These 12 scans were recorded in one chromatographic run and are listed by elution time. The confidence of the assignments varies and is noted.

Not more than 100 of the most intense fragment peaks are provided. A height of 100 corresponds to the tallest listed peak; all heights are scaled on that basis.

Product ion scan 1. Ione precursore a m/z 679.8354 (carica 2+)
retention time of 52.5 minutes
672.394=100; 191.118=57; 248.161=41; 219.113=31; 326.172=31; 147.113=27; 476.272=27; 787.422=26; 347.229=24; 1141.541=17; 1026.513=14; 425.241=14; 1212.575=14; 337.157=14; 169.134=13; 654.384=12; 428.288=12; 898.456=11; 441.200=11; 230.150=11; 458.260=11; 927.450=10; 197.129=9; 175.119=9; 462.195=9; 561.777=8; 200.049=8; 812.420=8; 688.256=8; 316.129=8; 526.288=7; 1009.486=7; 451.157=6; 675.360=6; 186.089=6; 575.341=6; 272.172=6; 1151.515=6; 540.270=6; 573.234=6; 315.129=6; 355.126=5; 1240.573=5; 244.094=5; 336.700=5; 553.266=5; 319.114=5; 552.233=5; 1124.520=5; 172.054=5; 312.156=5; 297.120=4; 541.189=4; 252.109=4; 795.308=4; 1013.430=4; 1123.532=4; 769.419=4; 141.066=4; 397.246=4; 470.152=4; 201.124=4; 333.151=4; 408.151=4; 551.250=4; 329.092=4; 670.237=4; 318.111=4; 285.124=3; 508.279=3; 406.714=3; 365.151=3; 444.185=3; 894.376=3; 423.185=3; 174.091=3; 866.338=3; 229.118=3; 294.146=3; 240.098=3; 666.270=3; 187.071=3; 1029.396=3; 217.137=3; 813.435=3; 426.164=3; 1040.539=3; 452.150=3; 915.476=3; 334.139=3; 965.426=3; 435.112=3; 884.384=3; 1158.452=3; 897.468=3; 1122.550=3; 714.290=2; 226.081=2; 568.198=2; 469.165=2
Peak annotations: 147.113 y_1, 169.134 int PV-CO, 186.089 int AN, 191.118 a_2, 197.129 int PV, 201.124 int VT, 219.113 b_2, 226.081 int NE(-h2o), 229.118 int VE, 230.150 y_2-H2O, 240.098 int E(-h2o)Q, 244.094 int QD, 248.161 y_2, 297.120 int ANE(-h2o), 312.156 int DPV, 316.129 b_3-NH3, 326.172 int PVE, 336.700 y_6++, 347.229 y_3, 355.126 int E(-h2o)QD, 425.241 int PVEV, 441.200 int DPVE, 444.185 b_4, 458.260 y_4-H2O, 469.165 int NE(-h2o)QD, 476.272 y_4, 526.288 int PVEVT, 561.777 y_10-H2O++, 575.341 y_5, 654.384 y_6-H2O, 672.394 y_6, 787.422 y_7, 897.468 y_8-H2O, 898.456 y_8-NH3, 915.476 y_8, 1009.486 y_9-NH3, 1026.513 y_9, 1122.550 y_10-H2O, 1123.532 y_10-NH3
Shortlist:
1) FANE(-h2o)QDPVEVTK (probable)

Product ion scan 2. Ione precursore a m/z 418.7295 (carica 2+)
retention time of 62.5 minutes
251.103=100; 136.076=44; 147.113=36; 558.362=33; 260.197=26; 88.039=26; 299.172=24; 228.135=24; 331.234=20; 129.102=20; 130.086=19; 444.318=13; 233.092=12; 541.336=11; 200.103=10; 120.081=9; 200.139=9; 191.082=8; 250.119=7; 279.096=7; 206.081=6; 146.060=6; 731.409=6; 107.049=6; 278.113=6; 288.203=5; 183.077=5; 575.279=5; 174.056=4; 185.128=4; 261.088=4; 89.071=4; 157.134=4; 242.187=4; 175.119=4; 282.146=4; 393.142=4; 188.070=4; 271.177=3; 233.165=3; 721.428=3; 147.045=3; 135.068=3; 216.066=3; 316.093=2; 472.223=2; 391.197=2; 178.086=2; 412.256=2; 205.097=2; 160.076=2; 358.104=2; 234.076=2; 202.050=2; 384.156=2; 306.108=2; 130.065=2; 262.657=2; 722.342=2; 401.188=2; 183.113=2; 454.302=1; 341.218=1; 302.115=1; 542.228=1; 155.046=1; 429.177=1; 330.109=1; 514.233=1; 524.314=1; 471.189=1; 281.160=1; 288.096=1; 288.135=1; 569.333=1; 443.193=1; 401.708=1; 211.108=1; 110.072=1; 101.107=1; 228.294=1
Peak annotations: 88.039 a_1, 101.107 imm. K, 129.102 y_1-H2O, 130.086 y_1-NH3, 136.076 imm. Y, 147.113 y_1, 157.134 int LA-CO, 185.128 int LA, 200.139 int NL-CO, 228.135 int NL, 242.187 y_2-H2O, 250.119 int YN-CO, 251.103 a_2, 260.197 y_2, 261.088 b_2-H2O, 278.113 int YN, 279.096 b_2, 299.172 int NLA, 331.234 y_3, 391.197 int YNL, 393.142 b_3, 412.256 int NLAL, 444.318 y_4, 541.336 y_5-NH3, 558.362 y_5, 721.428 y_6
Shortlist:
1) N(deam)YNLALK (confident)

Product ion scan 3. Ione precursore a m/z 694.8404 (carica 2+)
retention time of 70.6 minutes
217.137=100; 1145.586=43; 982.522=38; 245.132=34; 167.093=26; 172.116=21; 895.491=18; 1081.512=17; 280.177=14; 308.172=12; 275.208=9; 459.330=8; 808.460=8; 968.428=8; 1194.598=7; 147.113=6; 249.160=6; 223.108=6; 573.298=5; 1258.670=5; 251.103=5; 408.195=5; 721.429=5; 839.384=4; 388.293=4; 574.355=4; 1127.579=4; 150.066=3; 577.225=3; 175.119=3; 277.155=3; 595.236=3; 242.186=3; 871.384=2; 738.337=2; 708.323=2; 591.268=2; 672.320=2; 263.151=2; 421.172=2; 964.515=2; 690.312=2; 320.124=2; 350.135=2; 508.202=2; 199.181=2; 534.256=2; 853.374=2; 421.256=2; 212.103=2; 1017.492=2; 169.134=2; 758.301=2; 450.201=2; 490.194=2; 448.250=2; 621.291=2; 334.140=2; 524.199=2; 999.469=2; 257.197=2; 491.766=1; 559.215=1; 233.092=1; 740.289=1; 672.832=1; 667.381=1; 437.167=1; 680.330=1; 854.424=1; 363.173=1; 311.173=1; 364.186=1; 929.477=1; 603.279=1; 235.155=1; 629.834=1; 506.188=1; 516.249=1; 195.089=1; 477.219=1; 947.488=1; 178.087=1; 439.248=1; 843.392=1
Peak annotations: 167.093 a_1, 175.119 y_1, 195.089 b_1, 280.177 a_2, 308.172 b_2, 421.256 b_3, 591.268 y_6, 738.337 y_7, 839.384 y_8, 968.428 y_9, 1081.512 y_10, 1194.598 y_11
Shortlist:
1) (cam)-HLIETFGGAAC(cam)R (possible)
2) H(cam)LIETFGGAAC(cam)R (unlikely)
The site of the modification is ambiguous.

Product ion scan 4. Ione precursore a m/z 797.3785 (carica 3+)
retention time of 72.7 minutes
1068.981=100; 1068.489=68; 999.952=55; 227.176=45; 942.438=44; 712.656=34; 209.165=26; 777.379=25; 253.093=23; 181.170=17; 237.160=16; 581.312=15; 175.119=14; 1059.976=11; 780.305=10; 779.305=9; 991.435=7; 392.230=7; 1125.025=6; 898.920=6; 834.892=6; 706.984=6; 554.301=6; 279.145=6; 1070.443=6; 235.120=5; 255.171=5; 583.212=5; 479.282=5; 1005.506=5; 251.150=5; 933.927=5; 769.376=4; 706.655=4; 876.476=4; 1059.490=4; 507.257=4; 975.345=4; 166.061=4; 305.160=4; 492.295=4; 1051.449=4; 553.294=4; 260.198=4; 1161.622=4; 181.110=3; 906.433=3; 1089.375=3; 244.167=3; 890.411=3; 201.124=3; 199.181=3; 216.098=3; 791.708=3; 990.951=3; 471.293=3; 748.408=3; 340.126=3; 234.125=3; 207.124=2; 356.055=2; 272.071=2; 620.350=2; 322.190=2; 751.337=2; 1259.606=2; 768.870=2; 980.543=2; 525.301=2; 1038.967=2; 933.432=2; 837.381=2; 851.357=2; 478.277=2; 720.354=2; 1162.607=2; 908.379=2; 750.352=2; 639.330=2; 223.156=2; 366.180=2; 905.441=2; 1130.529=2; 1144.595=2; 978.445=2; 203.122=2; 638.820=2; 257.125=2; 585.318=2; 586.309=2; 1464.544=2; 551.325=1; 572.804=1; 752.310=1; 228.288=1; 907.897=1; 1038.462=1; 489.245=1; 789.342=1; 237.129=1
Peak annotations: 175.119 y_1, 305.160 y_2-NH3, 322.190 y_2, 492.295 y_4, 572.804 y_9-NH3++, 581.312 y_9++, 620.350 y_5, 638.820 y_10++, 720.354 y_11++, 748.408 y_6, 768.870 y_12-NH3++, 777.379 y_12++, 791.708 precursor-NH3+++, 837.381 b_7, 876.476 y_7, 933.432 b_8-H2O, 978.445 b_16++, 990.951 y_16-NH3++, 1005.506 y_8, 1059.490 y_17-NH3++, 1144.595 y_9-NH3, 1161.622 y_9, 1259.606 y_10-NH3
Shortlist:
1) (carb)-VIHDSQNNYDREQQQGLFR (unlikely)

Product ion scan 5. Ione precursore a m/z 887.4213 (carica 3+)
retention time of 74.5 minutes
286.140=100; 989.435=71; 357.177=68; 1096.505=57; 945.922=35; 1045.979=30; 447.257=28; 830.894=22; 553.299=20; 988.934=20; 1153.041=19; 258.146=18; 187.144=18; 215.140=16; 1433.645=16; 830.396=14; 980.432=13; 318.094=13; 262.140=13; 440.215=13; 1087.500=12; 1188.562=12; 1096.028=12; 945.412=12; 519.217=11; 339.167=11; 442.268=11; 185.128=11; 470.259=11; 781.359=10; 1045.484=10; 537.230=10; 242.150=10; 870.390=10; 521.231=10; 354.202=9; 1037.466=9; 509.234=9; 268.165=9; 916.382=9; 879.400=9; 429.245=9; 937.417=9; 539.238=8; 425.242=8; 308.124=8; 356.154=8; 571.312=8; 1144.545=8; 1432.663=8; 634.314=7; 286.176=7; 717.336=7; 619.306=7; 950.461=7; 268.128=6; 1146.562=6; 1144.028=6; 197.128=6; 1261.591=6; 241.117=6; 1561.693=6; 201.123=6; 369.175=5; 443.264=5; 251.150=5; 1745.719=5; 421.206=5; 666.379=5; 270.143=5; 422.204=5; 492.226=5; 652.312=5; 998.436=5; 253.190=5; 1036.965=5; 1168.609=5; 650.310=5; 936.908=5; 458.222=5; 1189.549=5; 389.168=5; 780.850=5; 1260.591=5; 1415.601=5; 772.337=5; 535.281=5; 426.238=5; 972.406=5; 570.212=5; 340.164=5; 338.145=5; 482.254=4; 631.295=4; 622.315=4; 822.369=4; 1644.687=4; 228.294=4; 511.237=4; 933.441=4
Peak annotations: none
Shortlist: no reliable match

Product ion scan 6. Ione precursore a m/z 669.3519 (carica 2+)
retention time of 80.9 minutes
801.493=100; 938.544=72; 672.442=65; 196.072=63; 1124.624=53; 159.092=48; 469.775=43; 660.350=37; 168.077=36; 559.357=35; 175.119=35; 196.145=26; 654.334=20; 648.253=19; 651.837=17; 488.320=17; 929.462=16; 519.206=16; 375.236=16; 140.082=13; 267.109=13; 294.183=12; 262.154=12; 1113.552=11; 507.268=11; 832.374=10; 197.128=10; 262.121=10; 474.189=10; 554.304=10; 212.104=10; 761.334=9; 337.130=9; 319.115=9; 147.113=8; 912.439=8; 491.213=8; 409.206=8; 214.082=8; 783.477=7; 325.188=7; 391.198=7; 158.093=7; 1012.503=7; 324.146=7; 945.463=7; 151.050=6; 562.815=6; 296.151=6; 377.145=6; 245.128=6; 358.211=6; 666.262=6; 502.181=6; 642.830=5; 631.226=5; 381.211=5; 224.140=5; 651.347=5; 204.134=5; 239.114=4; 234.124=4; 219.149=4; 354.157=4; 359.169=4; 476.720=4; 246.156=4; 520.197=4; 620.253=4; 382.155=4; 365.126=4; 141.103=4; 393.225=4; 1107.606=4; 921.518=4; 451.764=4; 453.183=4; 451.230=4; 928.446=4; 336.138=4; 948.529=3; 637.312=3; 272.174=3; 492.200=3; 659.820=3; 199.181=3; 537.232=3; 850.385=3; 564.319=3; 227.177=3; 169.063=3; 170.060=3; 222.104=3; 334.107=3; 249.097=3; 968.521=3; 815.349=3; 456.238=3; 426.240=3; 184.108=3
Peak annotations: 158.093 y_1-NH3, 159.092 imm. W, 175.119 y_1, 196.072 b_2-H2O, 199.181 int IL-CO, 214.082 b_2, 227.177 int IL, 239.114 int HE-CO, 245.128 y_2-NH3, 249.097 int HE-H2O, 262.154 y_2, 267.109 int HE, 296.151 int WH-CO, 324.146 int WH, 358.211 y_3-NH3, 375.236 y_3, 382.155 b_3-H2O, 451.230 int HELA, 469.775 y_8++, 488.320 y_4, 519.206 b_4-H2O, 520.197 b_4-NH3, 554.304 y_9-NH3++, 559.357 y_5, 562.815 y_9++, 648.253 b_5-H2O, 660.350 precursor-H2O++, 666.262 b_5, 672.442 y_6, 761.334 b_6-H2O, 783.477 y_7-H2O, 832.374 b_7-H2O, 850.385 b_7, 921.518 y_8-NH3, 938.544 y_8, 945.463 b_8-H2O, 1107.606 y_9-NH3, 1124.624 y_9
Shortlist:
1) (ac)-GNWHELAILSR (probable)

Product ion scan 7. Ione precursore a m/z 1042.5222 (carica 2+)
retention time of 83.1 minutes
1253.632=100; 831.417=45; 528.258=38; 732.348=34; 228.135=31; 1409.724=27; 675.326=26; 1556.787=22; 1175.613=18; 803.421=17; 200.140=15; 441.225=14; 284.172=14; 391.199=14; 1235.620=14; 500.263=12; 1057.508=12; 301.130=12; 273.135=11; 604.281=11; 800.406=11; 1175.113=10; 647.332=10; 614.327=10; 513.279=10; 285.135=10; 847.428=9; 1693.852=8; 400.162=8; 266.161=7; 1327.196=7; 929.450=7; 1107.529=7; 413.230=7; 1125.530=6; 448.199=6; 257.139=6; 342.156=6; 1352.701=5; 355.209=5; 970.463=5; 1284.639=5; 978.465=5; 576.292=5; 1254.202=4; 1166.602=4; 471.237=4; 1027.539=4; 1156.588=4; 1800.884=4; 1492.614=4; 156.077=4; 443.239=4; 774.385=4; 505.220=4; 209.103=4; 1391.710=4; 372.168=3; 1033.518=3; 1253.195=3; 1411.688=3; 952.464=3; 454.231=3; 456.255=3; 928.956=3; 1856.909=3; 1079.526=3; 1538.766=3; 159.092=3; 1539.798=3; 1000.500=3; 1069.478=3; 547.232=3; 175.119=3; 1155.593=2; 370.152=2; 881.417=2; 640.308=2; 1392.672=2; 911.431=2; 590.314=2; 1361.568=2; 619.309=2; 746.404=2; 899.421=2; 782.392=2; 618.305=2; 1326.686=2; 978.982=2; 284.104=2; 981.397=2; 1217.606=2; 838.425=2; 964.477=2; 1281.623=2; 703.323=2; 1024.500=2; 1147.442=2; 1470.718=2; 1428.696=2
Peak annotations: 159.092 imm. W, 200.140 a_2, 209.103 int AH, 228.135 b_2, 257.139 int HF-CO, 266.161 y_2-H2O, 273.135 int YH-CO, 284.172 y_2, 285.135 int HF, 301.130 int YH, 342.156 int HFG, 355.209 y_3, 372.168 int AYH, 391.199 b_3, 441.225 int HFGV, 448.199 int YHF, 454.231 int PVGAE, 456.255 y_4, 500.263 a_4, 505.220 int YHFG, 513.279 y_5, 528.258 b_4, 614.327 y_6, 640.308 int PVGAEW, 647.332 a_5, 675.326 b_5, 732.348 b_6, 782.392 y_7-H2O, 800.406 y_7, 803.421 a_7, 831.417 b_7, 838.425 y_16-H2O++, 847.428 y_16++, 911.431 y_8-H2O, 928.956 y_17++, 929.450 y_8, 964.477 y_18++, 1027.539 b_9, 1033.518 precursor-H2O++, 1057.508 y_10, 1155.593 b_11, 1235.620 y_12-H2O, 1253.632 y_12, 1284.639 b_12, 1352.701 y_13, 1391.710 y_14-H2O, 1409.724 y_14, 1470.718 b_13, 1538.766 y_15-H2O, 1556.787 y_15, 1693.852 y_16, 1800.884 b_17, 1856.909 y_17
Shortlist:
1) (cam)-VAYHFGVPVGAEWTGTAHK (probable)

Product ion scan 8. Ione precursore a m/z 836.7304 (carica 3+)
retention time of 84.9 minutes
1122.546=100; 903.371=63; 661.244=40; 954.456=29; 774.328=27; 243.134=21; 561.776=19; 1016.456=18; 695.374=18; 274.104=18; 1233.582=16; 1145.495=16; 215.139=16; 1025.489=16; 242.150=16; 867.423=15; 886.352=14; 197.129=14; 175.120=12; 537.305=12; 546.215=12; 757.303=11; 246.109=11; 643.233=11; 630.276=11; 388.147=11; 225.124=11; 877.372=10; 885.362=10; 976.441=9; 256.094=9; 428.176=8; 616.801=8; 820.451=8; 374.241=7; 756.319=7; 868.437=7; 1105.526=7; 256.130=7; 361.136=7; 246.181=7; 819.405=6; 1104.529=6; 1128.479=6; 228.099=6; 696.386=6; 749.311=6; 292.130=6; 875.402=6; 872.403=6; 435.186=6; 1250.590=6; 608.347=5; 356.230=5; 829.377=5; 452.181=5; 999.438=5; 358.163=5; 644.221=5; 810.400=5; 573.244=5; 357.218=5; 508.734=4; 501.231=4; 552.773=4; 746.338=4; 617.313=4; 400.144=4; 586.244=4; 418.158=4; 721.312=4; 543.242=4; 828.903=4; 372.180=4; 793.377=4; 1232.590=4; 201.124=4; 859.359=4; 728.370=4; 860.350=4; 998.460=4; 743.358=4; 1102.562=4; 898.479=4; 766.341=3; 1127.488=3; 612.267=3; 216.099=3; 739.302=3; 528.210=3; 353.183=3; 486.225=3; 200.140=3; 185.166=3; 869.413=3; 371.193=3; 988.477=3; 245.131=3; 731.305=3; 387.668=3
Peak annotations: 215.139 int LE-CO, 216.099 int ASG, 225.124 int LE-H2O, 242.150 int IQ, 243.134 int LE, 246.109 a_2, 246.181 y_2, 256.094 b_2-H2O, 256.130 int PAS, 274.104 b_2, 292.130 int YQ, 353.183 int EIQ-H2O, 356.230 y_3-H2O, 357.218 y_3-NH3, 358.163 int DLE, 361.136 b_3, 371.193 int EIQ, 372.180 int EIE, 374.241 y_3, 388.147 int SGQD, 400.144 b_4-H2O, 418.158 b_4, 428.176 int PASGD, 528.210 b_5-H2O, 537.305 y_4, 546.215 b_5, 552.773 y_11-H2O++, 561.776 y_11++, 608.347 y_5, 616.801 y_12-H2O++, 643.233 b_6-H2O, 644.221 b_6-NH3, 661.244 b_6, 695.374 y_6, 746.338 a_7, 756.319 b_7-H2O, 757.303 b_7-NH3, 774.328 b_7, 793.377 y_7-NH3, 810.400 y_7, 867.423 y_8, 885.362 b_8-H2O, 886.352 b_8-NH3, 903.371 b_8, 954.456 y_9, 1016.456 b_9, 1025.489 y_10, 1104.529 y_11-H2O, 1105.526 y_11-NH3, 1122.546 y_11, 1127.488 b_10-H2O, 1128.479 b_10-NH3, 1145.495 b_10, 1232.590 y_12-H2O, 1233.582 y_12-NH3
Shortlist:
1) (cam)-SESGQDLEIEIQPASGDSAYQVK (likely)
2) SE(cam)SGQDLEIEIQPASGDSAYQVK (unlikely)
The site of the modification is ambiguous.

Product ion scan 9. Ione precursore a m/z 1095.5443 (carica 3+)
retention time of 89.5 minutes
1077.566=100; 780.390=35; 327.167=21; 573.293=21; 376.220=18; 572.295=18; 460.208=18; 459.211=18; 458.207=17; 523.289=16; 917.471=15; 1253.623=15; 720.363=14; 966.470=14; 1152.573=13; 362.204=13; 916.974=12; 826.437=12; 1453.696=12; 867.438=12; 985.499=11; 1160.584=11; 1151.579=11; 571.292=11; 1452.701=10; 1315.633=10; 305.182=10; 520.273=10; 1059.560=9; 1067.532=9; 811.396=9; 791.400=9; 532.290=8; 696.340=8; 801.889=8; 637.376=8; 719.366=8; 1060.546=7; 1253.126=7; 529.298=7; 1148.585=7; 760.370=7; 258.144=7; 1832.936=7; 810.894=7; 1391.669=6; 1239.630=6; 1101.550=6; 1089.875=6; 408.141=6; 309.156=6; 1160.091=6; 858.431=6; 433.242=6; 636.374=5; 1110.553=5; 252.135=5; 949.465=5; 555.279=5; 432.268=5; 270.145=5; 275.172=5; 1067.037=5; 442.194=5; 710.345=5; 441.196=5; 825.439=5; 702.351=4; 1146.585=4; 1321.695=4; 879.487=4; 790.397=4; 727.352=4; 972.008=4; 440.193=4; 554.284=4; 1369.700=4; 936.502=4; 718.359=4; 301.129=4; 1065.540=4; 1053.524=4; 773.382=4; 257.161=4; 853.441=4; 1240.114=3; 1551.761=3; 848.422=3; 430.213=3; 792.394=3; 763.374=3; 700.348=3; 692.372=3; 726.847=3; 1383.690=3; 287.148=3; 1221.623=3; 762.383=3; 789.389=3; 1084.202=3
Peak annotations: 257.161 y_2-H2O, 258.144 y_2-NH3, 275.172 y_2, 287.148 b_2-NH3, 362.204 y_3, 433.242 y_4, 520.273 y_5, 532.290 b_4, 696.340 b_11++, 726.847 y_12++, 727.352 y_12++ 13C, 760.370 b_12++, 762.383 y_7-H2O, 780.390 y_7, 801.889 b_13-H2O++, 810.894 b_13++, 811.396 b_13++ 13C, 858.431 b_14-H2O++, 867.438 b_14++, 916.974 b_15++, 917.471 b_15++ 13C, 936.502 b_7, 966.470 y_8, 985.499 b_16++, 1065.540 y_9, 1067.037 b_17++, 1067.532 b_17++ 13C, 1089.875 precursor-NH3+++, 1101.550 b_18-H2O++, 1110.553 b_18++, 1148.585 b_9, 1151.579 b_19-NH3++, 1152.573 y_10, 1160.091 b_19++, 1160.584 b_19++ 13C, 1253.126 b_20++, 1253.623 b_20++ 13C, 1315.633 y_11, 1391.669 b_11, 1452.701 y_12, 1453.696 b_24-NH3++, 1551.761 y_13, 1832.936 b_15
Shortlist:
1) FRVEPLH(cam)PDQDQTLVHYSVWPYSASQK (possible)
2) FRVEPLHPD(cam)QDQTLVHYSVWPYSASQK (unlikely)
The site of the modification is ambiguous.

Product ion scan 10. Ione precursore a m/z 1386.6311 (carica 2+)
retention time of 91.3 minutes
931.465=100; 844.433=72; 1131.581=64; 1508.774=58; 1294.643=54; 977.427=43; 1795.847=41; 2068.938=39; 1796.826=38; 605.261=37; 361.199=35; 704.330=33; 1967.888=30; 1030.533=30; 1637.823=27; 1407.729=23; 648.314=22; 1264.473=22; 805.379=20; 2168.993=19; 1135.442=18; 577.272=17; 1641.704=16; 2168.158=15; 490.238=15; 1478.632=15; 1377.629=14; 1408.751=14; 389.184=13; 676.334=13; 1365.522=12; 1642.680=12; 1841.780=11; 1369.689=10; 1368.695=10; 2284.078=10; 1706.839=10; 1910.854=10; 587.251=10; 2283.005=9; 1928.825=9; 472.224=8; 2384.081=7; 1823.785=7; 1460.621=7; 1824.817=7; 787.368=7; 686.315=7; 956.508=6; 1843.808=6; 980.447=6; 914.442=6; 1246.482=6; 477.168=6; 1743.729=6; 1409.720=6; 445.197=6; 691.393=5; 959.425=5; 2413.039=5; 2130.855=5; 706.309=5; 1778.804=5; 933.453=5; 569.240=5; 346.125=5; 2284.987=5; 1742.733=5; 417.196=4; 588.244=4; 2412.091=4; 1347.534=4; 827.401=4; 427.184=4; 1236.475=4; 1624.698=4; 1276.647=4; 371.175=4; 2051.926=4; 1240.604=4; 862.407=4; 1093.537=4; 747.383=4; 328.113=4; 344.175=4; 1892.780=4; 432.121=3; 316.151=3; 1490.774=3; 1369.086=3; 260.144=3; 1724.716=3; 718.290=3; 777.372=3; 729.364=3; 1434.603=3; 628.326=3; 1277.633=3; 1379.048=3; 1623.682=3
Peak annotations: 328.113 int ETD(-h2o), 344.175 y_2-NH3, 361.199 y_2, 427.184 int ETD(-h2o)V, 472.224 y_3-H2O, 490.238 y_3, 577.272 y_4, 648.314 y_5, 729.364 y_6-H2O, 747.383 y_6, 827.401 y_7-NH3, 844.433 y_7, 914.442 y_8-NH3, 931.465 y_8, 1030.533 y_9, 1131.581 y_10, 1135.442 b_10, 1246.482 b_11-H2O, 1264.473 b_11, 1276.647 y_11-H2O, 1277.633 y_11-NH3, 1294.643 y_11, 1347.534 b_12-H2O, 1365.522 b_12, 1377.629 precursor-H2O++, 1407.729 y_12, 1460.621 b_13-H2O, 1478.632 b_13, 1490.774 y_13-H2O, 1508.774 y_13, 1623.682 b_14-H2O, 1624.698 b_14-H2O 13C, 1637.823 y_14, 1641.704 b_14, 1724.716 b_15-H2O, 1742.733 b_15, 1743.729 b_15 13C, 1823.785 b_16-H2O, 1841.780 b_16, 1928.825 b_17, 2283.005 b_21, 2384.081 a_22, 2412.091 b_22
Shortlist:
1) KM(ox)ETD(-h2o)VTGDC(cam)ETLYTVSPVASEWR (unlikely)
2) KM(ox)ETDVTGD(-h2o)C(cam)ETLYTVSPVASEWR (unlikely)
3) KM(ox)ET(-h2o)DVTGDC(cam)ETLYTVSPVASEWR (unlikely)
4) KM(ox)ETDVT(-h2o)GDC(cam)ETLYTVSPVASEWR (unlikely)
The site of the modification is ambiguous.

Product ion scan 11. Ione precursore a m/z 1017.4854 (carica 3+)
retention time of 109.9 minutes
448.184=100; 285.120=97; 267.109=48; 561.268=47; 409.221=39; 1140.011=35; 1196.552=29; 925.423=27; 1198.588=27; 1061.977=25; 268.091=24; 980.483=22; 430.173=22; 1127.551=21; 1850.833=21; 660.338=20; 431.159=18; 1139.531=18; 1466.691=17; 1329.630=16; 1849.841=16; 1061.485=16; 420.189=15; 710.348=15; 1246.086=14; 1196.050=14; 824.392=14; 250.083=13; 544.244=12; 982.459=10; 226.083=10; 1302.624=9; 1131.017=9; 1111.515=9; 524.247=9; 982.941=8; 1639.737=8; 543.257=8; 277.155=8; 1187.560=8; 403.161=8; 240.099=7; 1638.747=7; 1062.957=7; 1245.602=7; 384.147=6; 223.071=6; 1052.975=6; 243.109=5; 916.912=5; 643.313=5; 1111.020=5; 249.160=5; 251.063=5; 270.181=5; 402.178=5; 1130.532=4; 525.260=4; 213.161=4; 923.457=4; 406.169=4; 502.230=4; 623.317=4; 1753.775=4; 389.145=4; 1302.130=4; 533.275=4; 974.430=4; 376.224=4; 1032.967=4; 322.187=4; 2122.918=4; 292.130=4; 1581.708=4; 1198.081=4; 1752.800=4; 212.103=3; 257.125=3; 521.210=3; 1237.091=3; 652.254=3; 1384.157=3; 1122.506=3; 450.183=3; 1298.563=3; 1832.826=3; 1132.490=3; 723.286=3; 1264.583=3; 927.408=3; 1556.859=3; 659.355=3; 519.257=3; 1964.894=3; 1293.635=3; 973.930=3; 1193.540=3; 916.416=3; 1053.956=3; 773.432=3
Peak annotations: 212.103 int NP, 213.161 int LV, 249.160 int YL-CO, 257.125 a_2, 267.109 b_2-H2O, 268.091 b_2-NH3, 270.181 int VLG, 277.155 int YL, 285.120 b_2, 292.130 int QY, 322.187 y_2, 376.224 int YLV, 409.221 y_3, 420.189 a_3, 430.173 b_3-H2O, 431.159 b_3-NH3, 448.184 b_3, 521.210 int PNGDH, 524.247 y_4, 533.275 a_4, 543.257 b_4-H2O, 544.244 b_4-NH3, 561.268 b_4, 623.317 y_5, 643.313 b_5-NH3, 652.254 int PNGDHM, 660.338 b_5, 710.348 y_6, 773.432 b_6, 824.392 y_7, 916.416 y_17-H2O++, 916.912 y_17-NH3++, 923.457 y_8, 925.423 y_17++, 973.930 y_18-NH3++, 974.430 y_18-NH3++ 13C, 980.483 y_9, 1032.967 y_19++, 1052.975 y_20-NH3++, 1061.485 y_20++, 1111.020 y_21++, 1111.515 y_21++ 13C, 1127.551 y_10, 1130.532 y_22-H2O++, 1131.017 y_22-NH3++, 1139.531 y_22++, 1187.560 y_23-NH3++, 1196.050 y_23++, 1196.552 y_23++ 13C, 1198.588 y_11, 1237.091 y_24-NH3++, 1245.602 y_24++, 1293.635 y_25-NH3++, 1302.130 y_25++, 1302.624 y_25++ 13C, 1329.630 y_12, 1466.691 y_13, 1581.708 y_14, 1638.747 y_15, 1639.737 y_15 13C, 1752.800 y_16, 1832.826 y_17-NH3, 1849.841 y_17, 1850.833 y_17 13C
Shortlist:
1) (ac)-NQYLVLGVGTNPNGDHMAFGVNSVDSFR (possible)

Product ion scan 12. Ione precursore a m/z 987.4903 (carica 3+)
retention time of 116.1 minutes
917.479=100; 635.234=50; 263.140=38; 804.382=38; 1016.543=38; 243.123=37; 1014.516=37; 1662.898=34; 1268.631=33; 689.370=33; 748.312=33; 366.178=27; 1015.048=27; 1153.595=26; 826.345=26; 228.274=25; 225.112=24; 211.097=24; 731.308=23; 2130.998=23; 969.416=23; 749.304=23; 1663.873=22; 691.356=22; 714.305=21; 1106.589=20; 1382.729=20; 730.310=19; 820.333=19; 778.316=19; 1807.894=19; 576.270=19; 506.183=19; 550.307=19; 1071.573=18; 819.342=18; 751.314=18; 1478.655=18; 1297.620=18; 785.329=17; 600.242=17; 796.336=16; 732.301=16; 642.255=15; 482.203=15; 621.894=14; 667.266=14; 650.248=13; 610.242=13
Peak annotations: 366.178 int LHD, 576.270 y_5, 689.370 y_6, 691.356 y_12++, 731.308 b_6-H2O, 749.304 b_6, 804.382 y_7, 820.333 b_7, 917.479 y_8, 1014.516 y_18++, 1016.543 y_9, 1106.589 y_20++, 1153.595 y_10, 1268.631 y_11, 1662.898 y_15, 1807.894 b_16
Shortlist:
1) (carb)-FSNDEIALHDLPAIIDHVLDISGQER (unlikely)

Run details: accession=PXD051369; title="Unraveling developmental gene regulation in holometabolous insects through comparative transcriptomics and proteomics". The sample was obtained from Bombyx mori. Developmental time course of the silkworm Bombyx mori covering egg, larval, pupal and adult stages, profiled by paired proteomics and 3' RNA-seq from the same whole-animal samples. Five pooled replicates per timepoint were measured by label-free single-shot proteomics to characterise stage-specific protein dynamics and compare them with transcripts and with Drosophila melanogaster. The sample: material: whole animal; time: egg, freshly laid (white); stage: egg. Enzyme: trypsin. Fragment spectra were generated by HCD and measured on Orbitrap Exploris 480.